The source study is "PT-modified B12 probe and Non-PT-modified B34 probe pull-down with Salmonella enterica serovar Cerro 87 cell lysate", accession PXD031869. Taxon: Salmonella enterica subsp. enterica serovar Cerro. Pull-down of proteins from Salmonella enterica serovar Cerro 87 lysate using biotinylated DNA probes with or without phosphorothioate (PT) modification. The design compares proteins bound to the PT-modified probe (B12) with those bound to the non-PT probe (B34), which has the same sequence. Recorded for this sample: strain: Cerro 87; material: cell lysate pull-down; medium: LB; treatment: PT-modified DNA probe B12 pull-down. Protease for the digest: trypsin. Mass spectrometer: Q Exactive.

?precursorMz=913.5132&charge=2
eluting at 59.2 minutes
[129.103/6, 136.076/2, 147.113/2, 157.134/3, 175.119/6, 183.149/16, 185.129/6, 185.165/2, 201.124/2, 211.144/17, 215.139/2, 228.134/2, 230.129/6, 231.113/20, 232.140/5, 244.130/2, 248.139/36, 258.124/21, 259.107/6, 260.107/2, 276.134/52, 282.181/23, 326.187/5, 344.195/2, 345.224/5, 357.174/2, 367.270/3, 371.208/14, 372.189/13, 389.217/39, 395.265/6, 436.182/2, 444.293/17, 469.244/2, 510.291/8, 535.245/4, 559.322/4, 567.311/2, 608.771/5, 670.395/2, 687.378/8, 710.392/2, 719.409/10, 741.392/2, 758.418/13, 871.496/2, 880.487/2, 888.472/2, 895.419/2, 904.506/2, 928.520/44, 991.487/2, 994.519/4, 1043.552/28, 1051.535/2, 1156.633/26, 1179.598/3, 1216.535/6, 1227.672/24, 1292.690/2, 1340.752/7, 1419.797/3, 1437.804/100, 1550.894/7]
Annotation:
y1: 175.119
y2: 232.140
y3: 345.224
y4: 444.293
y5: 559.322
y6: 687.378
y7: 758.418
y8: 871.496
y9: 928.520
y10: 1043.552
y11: 1156.633
y12: 1227.672
y13: 1340.752
y14: 1437.804
y14²⁺: 719.409
y15: 1550.894
b2: 276.134
b3: 389.217
b6: 670.395
y7-NH3: 741.392
y14-H2O: 1419.797
b2-H2O: 258.124
b2-NH3: 259.107
b3-H2O: 371.208
b3-NH3: 372.189
b4-NH3: 469.244
b8-H2O: 880.487
a2: 248.139
parent-H2O²⁺: 904.506
int(LA-CO): 157.134
int(IP-CO): 183.149
int(LA): 185.129
int(IP): 211.144
int(PLA): 282.181
int(AIDG): 357.174
int(IPLA): 395.265
int(PLAID): 510.291
int(PLAIDG): 567.311
Best candidate: QFIPLAIDGLAQDVLGR
Match probability: 99%
PTMs: none
Molecular formula: C83H136N22O24
Matched intensity: 86%
Backbone bonds with an ion: 15 of 16
Measured neutral mass: 1825.012 Da